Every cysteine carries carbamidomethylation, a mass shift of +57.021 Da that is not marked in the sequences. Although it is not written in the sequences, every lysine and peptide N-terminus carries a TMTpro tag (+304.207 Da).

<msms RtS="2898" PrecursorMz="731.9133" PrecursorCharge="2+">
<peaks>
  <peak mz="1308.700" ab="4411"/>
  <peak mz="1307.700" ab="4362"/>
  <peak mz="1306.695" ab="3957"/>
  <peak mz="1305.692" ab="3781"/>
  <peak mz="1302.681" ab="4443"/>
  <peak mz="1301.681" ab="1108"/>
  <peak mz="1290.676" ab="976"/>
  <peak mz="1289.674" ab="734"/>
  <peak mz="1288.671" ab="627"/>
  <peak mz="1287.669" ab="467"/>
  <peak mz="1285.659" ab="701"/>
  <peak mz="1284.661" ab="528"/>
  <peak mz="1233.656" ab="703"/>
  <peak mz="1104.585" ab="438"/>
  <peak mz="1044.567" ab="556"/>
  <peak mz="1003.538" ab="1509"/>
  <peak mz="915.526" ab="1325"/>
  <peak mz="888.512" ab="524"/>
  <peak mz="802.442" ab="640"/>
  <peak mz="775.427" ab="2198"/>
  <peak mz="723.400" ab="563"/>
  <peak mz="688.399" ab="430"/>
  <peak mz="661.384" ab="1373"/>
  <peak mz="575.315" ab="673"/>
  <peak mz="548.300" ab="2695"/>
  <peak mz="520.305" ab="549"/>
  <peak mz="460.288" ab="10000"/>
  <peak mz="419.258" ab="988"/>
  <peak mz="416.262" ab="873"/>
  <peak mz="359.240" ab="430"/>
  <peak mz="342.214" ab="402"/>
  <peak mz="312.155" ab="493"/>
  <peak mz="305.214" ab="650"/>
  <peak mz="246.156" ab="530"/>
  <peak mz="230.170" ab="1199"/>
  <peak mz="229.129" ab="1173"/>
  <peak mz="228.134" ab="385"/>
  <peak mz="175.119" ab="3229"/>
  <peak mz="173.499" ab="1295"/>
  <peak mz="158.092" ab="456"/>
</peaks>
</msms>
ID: NEINIDTLAR 99%
Elemental formula: C56[13C]7H108N16[15N]2O21
Monoisotopic mass: 1461.8112 Da
Matched intensity: 51%
Bond coverage: 9 of 9
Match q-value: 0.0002
Source protein: ER membrane protein complex subunit 1 (Emc1, A0A8I5ZYA8)
Protein positions: 521-530
Taxon: Rattus norvegicus
Measured neutral mass: 1461.812 Da
Labelled peaks:
y1-NH3 158.092
y1 175.119
internal IN 228.134
y2-NH3 229.129
y2 246.156
tag ion 305.214
y3-NH3 342.214
y3 359.240
b1 419.258
y4 460.288
a2 520.305
b2 548.300
y5 575.315
b3 661.384
y6 688.399
precursor-NH3²⁺ 723.400
b4 775.427
y7 802.442
b5 888.512
y8 915.526
b6 1003.538
y9 1044.567
b7 1104.585

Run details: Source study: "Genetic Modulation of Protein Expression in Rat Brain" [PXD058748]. Sample from Rattus norvegicus. Experimental condition: material: whole brain. Digestion: trypsin. How were the spectra acquired? On Orbitrap Fusion, using HCD.